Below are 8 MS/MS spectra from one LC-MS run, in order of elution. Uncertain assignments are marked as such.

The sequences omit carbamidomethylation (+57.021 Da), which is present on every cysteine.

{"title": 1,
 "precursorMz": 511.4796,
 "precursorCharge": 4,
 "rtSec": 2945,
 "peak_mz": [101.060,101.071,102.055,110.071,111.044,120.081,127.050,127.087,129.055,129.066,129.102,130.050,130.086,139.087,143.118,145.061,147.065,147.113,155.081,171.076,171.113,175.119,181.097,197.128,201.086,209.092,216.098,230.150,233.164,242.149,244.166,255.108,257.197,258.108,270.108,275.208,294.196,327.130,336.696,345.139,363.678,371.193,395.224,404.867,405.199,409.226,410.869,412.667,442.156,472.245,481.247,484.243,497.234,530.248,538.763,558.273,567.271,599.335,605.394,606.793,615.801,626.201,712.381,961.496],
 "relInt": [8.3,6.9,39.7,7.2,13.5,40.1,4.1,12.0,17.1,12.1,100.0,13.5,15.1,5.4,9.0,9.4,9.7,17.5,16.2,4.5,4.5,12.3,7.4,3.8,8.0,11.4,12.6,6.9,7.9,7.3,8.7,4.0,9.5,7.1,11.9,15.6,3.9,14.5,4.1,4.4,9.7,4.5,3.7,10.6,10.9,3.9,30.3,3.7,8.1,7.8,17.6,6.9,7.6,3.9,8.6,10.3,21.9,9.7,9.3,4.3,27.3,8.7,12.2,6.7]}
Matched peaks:
a2+ 101.071
immonium E 102.055
b2+ 129.066
y1-H2O+ 129.102
y1-NH3+ 130.086
y1+ 147.113
SGA internal 216.098
b3+ 242.149
y4-NH3++ 244.166
y2-H2O+ 257.197
GAE internal 258.108
PGD internal 270.108
y2+ 275.208
y5-H2O++ 294.196
PGDG internal 327.130
ESGA internal 345.139
b4+ 371.193
y7-H3PO4++ 395.224
PGDGD internal 442.156
y9-H3PO4++ 481.247
b6-H2O+ 497.234
y9++ 530.248
y10-H3PO4++ 538.763
y11-H3PO4++ 567.271
y5+ 605.394
y12-H3PO4++ 615.801
y9-H3PO4+ 961.496
Putative IDs:
- AGLESGAEPGDGDS(ph)DTTKKK | more likely than not
- AGLESGAEPGDGDSDT(ph)TKKK | less likely
- AGLESGAEPGDGDSDTT(ph)KKK | less likely
The site of the modification is ambiguous.

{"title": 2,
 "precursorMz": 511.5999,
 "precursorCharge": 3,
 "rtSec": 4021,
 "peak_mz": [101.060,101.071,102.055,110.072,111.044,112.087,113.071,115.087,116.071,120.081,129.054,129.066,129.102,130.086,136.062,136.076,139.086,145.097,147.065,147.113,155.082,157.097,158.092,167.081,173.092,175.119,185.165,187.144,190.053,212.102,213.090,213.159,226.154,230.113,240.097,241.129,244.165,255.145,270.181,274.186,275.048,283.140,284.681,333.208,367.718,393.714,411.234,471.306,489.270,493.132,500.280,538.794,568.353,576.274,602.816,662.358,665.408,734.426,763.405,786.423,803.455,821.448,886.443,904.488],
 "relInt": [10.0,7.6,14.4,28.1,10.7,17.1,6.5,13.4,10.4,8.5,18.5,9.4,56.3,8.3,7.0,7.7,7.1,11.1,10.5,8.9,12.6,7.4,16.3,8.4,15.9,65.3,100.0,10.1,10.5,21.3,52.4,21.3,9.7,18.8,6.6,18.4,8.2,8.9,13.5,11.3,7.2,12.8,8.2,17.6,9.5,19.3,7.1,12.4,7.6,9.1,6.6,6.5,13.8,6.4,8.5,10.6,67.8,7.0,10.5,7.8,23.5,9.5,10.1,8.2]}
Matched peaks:
immonium R-NH3 112.087
y1-NH3+ 158.092
y1+ 175.119
a2+ 185.165
GAT-H2O internal 212.102
b2+ 213.159
GAT internal 230.113
b3+ 270.181
y5++ 284.681
y6++ 333.208
y7-H3PO4++ 367.718
y8-H3PO4++ 411.234
y4+ 471.306
y5+ 568.353
y6+ 665.408
y7-H3PO4+ 734.426
Putative IDs:
- LVGATATSS(ph)PPPKAR | almost certain

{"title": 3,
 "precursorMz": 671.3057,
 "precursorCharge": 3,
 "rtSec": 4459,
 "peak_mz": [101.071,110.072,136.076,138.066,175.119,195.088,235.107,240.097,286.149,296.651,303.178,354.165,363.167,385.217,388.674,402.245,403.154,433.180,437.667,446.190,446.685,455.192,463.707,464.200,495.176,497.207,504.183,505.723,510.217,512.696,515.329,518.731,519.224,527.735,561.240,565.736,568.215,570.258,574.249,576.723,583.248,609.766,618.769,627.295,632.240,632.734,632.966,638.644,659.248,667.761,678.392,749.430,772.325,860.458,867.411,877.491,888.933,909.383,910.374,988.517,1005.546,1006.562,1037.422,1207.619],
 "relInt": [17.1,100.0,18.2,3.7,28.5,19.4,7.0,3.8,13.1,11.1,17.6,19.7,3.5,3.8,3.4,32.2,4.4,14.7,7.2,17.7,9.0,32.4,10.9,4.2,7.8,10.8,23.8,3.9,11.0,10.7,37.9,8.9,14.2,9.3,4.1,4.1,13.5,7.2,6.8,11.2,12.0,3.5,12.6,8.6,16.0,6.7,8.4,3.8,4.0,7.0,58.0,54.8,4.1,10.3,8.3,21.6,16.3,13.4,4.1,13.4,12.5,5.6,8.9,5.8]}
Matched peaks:
immonium Q 101.071
immonium H 110.072
immonium Y 136.076
y1+ 175.119
b2+ 195.088
AY internal 235.107
y2-NH3+ 286.149
b6-H3PO4++ 296.651
y2+ 303.178
b7-H3PO4++ 354.165
QAY internal 363.167
y3-NH3+ 385.217
y3+ 402.245
b7++ 403.154
b8-H2O++ 437.667
b9-H3PO4++ 455.192
b9-H2O++ 495.176
b9++ 504.183
y4+ 515.329
b10-H3PO4++ 519.224
b10++ 568.215
b11-H3PO4++ 583.248
b12-H3PO4++ 618.769
b11++ 632.240
p-H3PO4+++ 638.644
b12-NH3++ 659.248
b12++ 667.761
y5+ 678.392
y6+ 749.430
y7-NH3+ 860.458
y7+ 877.491
y16-H3PO4++ 888.933
b9-H3PO4+ 909.383
y8-NH3+ 988.517
y8+ 1005.546
Putative IDs:
- HGARTS(ph)DSDQQAYLVQR | more likely than not
- HGART(ph)SDSDQQAYLVQR | less likely
The site of the modification is ambiguous.

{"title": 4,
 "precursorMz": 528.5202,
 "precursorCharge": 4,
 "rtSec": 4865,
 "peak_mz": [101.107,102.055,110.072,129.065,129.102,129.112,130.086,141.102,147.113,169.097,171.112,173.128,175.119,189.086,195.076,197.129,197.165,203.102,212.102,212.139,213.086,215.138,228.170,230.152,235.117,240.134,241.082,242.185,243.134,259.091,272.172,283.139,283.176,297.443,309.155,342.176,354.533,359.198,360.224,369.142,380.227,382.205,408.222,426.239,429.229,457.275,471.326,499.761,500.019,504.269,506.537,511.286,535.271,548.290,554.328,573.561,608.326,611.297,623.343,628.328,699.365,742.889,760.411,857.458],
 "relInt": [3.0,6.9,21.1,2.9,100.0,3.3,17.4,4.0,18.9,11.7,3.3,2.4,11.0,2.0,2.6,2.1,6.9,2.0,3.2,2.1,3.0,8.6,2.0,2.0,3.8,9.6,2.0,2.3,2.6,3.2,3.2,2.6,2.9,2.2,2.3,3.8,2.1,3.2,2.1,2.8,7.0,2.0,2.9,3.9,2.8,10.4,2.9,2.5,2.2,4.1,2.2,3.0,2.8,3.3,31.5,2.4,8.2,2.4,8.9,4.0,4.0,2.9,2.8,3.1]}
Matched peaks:
a1+ 101.107
immonium E 102.055
immonium H 110.072
y1-H2O+ 129.102
y1-NH3+ 130.086
y1+ 147.113
PGG internal 212.102
y2-H2O+ 228.170
b2+ 242.185
PPGG internal 309.155
y4+ 360.224
PPGGV internal 408.222
y9-H3PO4++ 429.229
y5+ 457.275
y6+ 554.328
y12-H3PO4++ 608.326
b6-NH3+ 611.297
y7-H3PO4+ 623.343
b6+ 628.328
b7+ 699.365
y8-H3PO4+ 760.411
y9-H3PO4+ 857.458
Putative IDs:
- KLEEGAAVKETPHS(ph)PPGGVK | almost certain

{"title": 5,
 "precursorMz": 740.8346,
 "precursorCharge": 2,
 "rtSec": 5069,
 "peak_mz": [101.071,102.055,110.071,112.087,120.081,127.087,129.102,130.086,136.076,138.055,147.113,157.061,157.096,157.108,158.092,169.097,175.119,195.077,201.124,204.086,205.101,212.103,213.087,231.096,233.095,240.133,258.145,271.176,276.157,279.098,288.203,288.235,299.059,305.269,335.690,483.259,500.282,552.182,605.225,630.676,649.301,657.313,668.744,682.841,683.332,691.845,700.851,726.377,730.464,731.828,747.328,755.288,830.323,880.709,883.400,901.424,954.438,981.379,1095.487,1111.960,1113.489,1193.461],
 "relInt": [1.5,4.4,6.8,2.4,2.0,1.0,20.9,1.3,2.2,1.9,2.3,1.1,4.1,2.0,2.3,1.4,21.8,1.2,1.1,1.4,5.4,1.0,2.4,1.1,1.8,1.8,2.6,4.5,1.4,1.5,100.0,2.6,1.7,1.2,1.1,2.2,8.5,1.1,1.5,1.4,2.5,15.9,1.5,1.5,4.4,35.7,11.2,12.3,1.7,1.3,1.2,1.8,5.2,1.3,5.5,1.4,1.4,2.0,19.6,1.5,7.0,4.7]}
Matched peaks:
immonium E 102.055
immonium R-NH3 112.087
y1-H2O+ 157.108
y1-NH3+ 158.092
y1+ 175.119
PD internal 213.087
y2-NH3+ 271.176
y2+ 288.203
y4-NH3+ 483.259
y4+ 500.282
b6-H3PO4+ 657.313
p-H3PO4++ 691.845
y6+ 726.377
p-H2O++ 731.828
b6+ 755.288
b8-H3PO4+ 883.400
b8+ 981.379
b10-H3PO4+ 1095.487
b10+ 1193.461
Putative IDs:
- LGCSRT(ph)PEPDIR | more likely than not
- LGCS(ph)RTPEPDIR | less likely
The site of the modification is ambiguous.

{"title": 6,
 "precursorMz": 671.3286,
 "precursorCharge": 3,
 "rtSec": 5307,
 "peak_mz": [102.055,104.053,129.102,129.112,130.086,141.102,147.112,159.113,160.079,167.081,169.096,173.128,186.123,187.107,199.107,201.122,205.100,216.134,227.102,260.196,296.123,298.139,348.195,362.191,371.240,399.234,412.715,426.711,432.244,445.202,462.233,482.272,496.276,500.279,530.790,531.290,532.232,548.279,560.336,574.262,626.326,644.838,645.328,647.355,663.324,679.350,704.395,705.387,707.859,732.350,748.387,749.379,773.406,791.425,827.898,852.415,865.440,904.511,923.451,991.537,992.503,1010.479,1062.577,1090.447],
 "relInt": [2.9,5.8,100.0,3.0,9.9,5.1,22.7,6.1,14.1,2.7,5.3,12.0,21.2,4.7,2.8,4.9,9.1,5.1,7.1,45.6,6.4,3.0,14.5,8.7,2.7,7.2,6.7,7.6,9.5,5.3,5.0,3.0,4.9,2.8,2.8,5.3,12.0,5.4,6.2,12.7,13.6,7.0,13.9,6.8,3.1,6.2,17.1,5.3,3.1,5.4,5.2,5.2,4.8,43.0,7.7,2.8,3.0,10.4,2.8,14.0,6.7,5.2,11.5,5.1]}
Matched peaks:
immonium E 102.055
y1-H2O+ 129.102
y1-NH3+ 130.086
y1+ 147.112
b2-NH3+ 169.096
VT-CO internal 173.128
b2+ 186.123
PE-CO internal 199.107
VT internal 201.122
SK internal 216.134
PE internal 227.102
y2+ 260.196
PEA internal 298.139
b9-H3PO4++ 362.191
a5+ 371.240
b5+ 399.234
b10-H3PO4++ 426.711
y4+ 432.244
b11-H3PO4++ 462.233
b6-H2O+ 482.272
y10++ 496.276
b6+ 500.279
y5+ 560.336
b8-H3PO4+ 626.326
y13++ 644.838
y14-H3PO4++ 679.350
y7+ 704.395
y15-H3PO4++ 707.859
y8-H2O+ 773.406
y8+ 791.425
b19-H3PO4++ 827.898
b10-H3PO4+ 852.415
y9+ 904.511
b11-H3PO4+ 923.451
y10+ 991.537
b12-H3PO4+ 1010.479
y11+ 1062.577
b12-H2O+ 1090.447
Putative IDs:
- GKGGVTGS(ph)PEASISGSKGDLK | almost certain

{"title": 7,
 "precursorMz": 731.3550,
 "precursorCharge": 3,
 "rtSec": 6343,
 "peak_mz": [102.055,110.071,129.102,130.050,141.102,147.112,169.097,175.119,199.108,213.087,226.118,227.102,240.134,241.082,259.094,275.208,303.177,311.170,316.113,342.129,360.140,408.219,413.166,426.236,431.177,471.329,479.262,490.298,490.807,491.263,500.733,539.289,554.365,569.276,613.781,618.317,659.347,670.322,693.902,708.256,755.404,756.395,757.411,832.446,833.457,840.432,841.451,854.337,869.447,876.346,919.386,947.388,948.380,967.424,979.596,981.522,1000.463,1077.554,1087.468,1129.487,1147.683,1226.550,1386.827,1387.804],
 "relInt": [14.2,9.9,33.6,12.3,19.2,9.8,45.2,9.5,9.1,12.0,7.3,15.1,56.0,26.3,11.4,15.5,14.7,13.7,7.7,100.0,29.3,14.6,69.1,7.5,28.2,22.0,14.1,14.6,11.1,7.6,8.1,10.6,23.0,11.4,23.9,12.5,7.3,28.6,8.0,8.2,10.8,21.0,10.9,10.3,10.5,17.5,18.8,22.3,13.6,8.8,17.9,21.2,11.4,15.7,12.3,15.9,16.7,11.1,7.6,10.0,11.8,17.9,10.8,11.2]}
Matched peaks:
immonium E 102.055
y1-H2O+ 129.102
y1+ 147.112
y2+ 275.208
y4+ 471.329
y9-H3PO4++ 490.298
y9++ 539.289
y5-H3PO4+ 554.365
y14-H3PO4++ 693.902
b7+ 708.256
b9+ 876.346
a10+ 919.386
b10+ 947.388
y9-H3PO4+ 979.596
y9+ 1077.554
y11-H3PO4+ 1147.683
y14-H3PO4+ 1386.827
Putative IDs:
- S(ph)ETAPAAPAAPAPAEKT(ph)PVKK | more likely than not
- SET(ph)APAAPAAPAPAEKT(ph)PVKK | less likely
The site of the modification is ambiguous.

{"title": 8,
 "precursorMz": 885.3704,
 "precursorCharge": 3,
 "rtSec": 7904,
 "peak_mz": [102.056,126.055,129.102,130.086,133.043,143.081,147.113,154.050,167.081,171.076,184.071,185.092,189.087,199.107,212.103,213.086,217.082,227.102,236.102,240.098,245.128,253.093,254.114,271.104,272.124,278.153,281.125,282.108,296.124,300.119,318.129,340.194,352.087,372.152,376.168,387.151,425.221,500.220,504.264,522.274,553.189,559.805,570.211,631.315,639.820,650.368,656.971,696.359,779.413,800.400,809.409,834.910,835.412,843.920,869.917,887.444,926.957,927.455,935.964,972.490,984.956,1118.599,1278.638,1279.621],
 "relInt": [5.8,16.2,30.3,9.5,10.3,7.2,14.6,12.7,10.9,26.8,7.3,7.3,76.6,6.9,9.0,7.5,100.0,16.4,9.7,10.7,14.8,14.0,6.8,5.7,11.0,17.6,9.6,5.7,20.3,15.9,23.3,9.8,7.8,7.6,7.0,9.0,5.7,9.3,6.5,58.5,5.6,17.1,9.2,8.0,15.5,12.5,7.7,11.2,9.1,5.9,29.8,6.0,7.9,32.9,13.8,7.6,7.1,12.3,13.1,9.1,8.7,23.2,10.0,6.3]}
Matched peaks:
immonium E 102.056
y1-H2O+ 129.102
y1-NH3+ 130.086
immonium C(cam) 133.043
y1+ 147.113
PS-H2O internal 167.081
PS internal 185.092
a2+ 189.087
PE-CO internal 199.107
NP internal 212.103
b2+ 217.082
PE internal 227.102
PF internal 245.128
y2+ 278.153
b3-H2O+ 300.119
b3+ 318.129
PSS(ph) internal 352.087
PFM internal 376.168
b4-H3PO4+ 387.151
y3+ 425.221
PEIC internal 500.220
y4-H2O+ 504.264
y4+ 522.274
y9++ 559.805
y10++ 639.820
y5+ 650.368
y11++ 696.359
y6+ 779.413
y13-H2O++ 800.400
y13++ 809.409
y14-H3PO4++ 843.920
y15-H3PO4++ 887.444
y16-H3PO4++ 935.964
y16++ 984.956
y9+ 1118.599
y10+ 1278.638
Putative IDs:
- SETS(ph)SNPSS(ph)PEICPNKEKPFMK | about even
- SETSS(ph)NPSS(ph)PEICPNKEKPFMK | about even
- SET(ph)SSNPSS(ph)PEICPNKEKPFMK | less likely
The site of the modification is ambiguous.

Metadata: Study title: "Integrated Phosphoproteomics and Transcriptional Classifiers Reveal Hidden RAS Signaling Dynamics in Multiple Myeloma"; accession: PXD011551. The sample was taken from Homo sapiens. Recorded for this sample: health: multiple myeloma; strain: AMO-1; extract: phosphopeptide enrichment (Fe3+-IMAC). Cleavage enzyme: trypsin. Peptides were fragmented with HCD and the spectra were recorded on Q Exactive Plus.